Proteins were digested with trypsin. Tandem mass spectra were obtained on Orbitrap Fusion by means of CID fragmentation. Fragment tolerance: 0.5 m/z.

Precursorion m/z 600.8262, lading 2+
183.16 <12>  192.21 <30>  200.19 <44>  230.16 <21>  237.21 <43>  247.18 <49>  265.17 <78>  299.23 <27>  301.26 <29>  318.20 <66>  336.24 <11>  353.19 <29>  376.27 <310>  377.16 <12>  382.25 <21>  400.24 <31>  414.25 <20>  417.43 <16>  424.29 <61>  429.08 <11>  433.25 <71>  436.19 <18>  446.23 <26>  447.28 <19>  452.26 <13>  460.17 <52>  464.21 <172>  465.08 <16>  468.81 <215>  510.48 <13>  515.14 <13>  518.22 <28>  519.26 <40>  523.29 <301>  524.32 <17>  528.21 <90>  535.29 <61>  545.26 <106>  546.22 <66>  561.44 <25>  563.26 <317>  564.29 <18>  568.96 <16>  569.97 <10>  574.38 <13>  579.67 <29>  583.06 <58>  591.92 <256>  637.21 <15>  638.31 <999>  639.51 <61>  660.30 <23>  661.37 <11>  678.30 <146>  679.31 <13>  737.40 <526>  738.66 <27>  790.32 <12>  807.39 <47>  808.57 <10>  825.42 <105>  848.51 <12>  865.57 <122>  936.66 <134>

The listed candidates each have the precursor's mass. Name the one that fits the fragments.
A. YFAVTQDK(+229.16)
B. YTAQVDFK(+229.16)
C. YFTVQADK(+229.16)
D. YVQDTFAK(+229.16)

Final answer: B, YTAQVDFK(+229.16). Counting the matched b and y ions gives 5 for A, 15 for B, 5 for C and 4 for D.

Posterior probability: 0.99
Marked peaks: 237.21 a2, 247.18 b2-H2O, 265.17 b2, 318.20 b3-H2O, 376.27 y1, 377.16 y1 isotope, 433.25 y5^2+, 446.23 b4-H2O, 464.21 b4, 465.08 b4 isotope, 468.81 y6^2+, 519.26 y7^2+, 523.29 y2, 524.32 y2 isotope, 535.29 a5, 545.26 b5-H2O, 563.26 b5, 564.29 b5 isotope, 591.92 precursor-H2O^2+, 638.31 y3, 639.51 y3 isotope, 660.30 b6-H2O, 678.30 b6, 679.31 b6 isotope, 737.40 y4, 807.39 b7-H2O, 808.57 b7-H2O isotope, 825.42 b7, 865.57 y5, 936.66 y6